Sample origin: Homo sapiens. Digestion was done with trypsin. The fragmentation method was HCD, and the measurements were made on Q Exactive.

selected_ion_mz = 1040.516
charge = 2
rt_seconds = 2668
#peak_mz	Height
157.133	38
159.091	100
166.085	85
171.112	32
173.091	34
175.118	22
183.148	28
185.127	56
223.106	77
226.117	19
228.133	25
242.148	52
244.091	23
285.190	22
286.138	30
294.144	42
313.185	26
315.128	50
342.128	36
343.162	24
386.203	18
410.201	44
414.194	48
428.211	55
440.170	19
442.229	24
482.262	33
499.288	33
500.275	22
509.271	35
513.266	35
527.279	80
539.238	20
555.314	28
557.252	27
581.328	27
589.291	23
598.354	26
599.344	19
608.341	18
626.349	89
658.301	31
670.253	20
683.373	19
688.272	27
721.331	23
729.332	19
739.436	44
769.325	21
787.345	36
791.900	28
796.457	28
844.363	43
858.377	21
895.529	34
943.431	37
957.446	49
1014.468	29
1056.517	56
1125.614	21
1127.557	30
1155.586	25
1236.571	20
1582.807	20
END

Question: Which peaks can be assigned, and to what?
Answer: y2 = 223.106 | b2 = 185.127 | b3 = 242.148 | b4 = 313.185 | b5 = 428.211 | b6 = 527.279 | b7 = 626.349 | b8 = 739.436 | b9 = 796.457 | b5-H2O = 410.201 | b6-H2O = 509.271 | b7-H2O = 608.341 | a2 = 157.133 | a4 = 285.190 | a6 = 499.288 | a7 = 598.354 | internal-VAG = 228.133 | internal-GAD = 244.091 | internal-ADV = 286.138 | internal-AGAD = 315.128 | internal-GADV = 343.162

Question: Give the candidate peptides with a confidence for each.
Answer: {"LAGADVVLGVEMTSTGEVAGFG": "very strong"}

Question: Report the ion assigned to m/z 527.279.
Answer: m/z 527.279, ion b6, the first 6 residues (LAGADV), charge 1+.

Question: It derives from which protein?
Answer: Multifunctional protein CAD (CAD, P27708), residues 1271 to 1292.